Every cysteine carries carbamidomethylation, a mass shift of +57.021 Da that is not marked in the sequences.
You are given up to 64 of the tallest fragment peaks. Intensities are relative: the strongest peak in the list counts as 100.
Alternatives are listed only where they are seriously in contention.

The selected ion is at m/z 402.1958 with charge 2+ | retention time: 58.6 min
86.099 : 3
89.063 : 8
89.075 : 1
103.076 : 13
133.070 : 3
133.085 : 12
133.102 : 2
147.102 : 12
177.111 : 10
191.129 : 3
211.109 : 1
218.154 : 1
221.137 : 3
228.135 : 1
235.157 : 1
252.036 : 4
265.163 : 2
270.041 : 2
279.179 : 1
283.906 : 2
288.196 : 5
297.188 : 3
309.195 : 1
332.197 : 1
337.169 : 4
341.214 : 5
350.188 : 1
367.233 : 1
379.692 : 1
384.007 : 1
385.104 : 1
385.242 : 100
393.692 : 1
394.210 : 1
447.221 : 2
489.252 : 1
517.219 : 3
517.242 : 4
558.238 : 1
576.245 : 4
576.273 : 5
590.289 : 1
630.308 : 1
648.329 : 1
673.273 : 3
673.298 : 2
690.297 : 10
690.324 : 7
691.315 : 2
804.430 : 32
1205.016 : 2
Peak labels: 218.154 = y2, 332.197 = y3, 447.221 = y4, 576.273 = y5, 690.297 = y6, 228.135 = b2, 673.273 = y6-17, 211.109 = b2-17, 393.692 = precursor-17(2+), 86.099 = imm L/I
Candidate: INEDNAK
P(correct): 90%
Modified residues: none
Molecular formula: C32H54N10O14
Monoisotopic mass: 802.3821 Da
Backbone bonds with an ion: 5 of 6
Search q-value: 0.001

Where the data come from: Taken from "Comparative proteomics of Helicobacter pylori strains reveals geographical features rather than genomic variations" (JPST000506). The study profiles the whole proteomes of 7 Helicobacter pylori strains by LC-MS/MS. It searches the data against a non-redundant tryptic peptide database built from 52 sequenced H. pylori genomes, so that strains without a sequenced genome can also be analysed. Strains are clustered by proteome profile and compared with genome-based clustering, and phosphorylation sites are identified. The sample: organism: Helicobacter pylori. Digested with trypsin.